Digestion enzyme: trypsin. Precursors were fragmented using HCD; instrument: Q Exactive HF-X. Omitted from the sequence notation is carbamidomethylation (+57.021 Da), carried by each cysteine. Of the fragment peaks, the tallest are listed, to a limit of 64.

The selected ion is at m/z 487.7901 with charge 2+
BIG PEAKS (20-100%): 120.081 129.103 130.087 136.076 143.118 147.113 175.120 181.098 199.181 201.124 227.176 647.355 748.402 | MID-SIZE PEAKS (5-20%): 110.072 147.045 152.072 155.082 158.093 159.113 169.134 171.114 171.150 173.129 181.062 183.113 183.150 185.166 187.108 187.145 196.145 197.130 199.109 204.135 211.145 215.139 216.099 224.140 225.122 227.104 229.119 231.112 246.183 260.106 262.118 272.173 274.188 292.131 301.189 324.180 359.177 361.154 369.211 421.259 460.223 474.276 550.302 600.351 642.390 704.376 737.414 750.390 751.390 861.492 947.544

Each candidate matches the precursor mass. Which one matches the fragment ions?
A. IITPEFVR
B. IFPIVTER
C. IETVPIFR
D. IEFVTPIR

A; IITPEFVR. Matched b and y ion counts: 9 for A, 2 for B, 2 for C and 2 for D.

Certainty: 99%
Fragment ions: 175.120 (y(1)); 274.188 (y(2)); 421.259 (y(3)); 550.302 (y(4)); 647.355 (y(5)); 324.180 (y(5)^2); 748.402 (y(6)); 861.492 (y(7)); 227.176 (b(2)); 158.093 (y(1)-17); 199.181 (a(2)); 120.081 (Imm-F)